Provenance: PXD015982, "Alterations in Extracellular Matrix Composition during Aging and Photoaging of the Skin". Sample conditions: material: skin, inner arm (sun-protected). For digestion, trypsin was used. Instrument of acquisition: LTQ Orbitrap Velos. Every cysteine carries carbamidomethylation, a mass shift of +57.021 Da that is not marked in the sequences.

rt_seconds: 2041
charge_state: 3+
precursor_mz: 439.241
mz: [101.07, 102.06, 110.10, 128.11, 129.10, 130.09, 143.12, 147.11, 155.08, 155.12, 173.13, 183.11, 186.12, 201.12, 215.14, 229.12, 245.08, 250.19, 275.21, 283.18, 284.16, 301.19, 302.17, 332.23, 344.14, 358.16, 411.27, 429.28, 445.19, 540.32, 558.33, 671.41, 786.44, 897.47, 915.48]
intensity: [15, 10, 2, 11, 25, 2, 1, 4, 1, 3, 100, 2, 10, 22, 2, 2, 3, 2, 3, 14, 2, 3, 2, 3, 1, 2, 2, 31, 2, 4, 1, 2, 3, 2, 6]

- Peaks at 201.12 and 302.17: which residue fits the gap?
  The residue mass of threonine (T) is 101.05, which matches the gap of 101.05.

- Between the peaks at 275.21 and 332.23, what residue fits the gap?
  The distance between the peaks is 57.02, which fits the residue mass of glycine (G), 57.02.

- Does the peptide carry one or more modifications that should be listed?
  None to report.

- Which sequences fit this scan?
  TVTVEDLEPGKK (prob. 0.99)

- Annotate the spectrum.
  immonium E 102.06, y1-18 129.10, y1-17 130.09, y1 147.11, internal PG 155.08, a2 173.13, b2-18 183.11, internal GK 186.12, b2 201.12, y4^2 215.14, internal VE 229.12, internal ED 245.08, y2 275.21, internal PGK 283.18, b3-18 284.16, b3 302.17, y3 332.23, internal VED 344.14, internal EDL 358.16, y4-18 411.27, y4 429.28, internal TVED 445.19, y5-18 540.32, y5 558.33, y6 671.41, y7 786.44, y8-18 897.47, y8 915.48

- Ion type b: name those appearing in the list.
  b2 and b3.

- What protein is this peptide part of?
  Tenascin-X (TNXB, P22105), residues 3501 to 3512.

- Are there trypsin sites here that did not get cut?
  missed=1; after K11.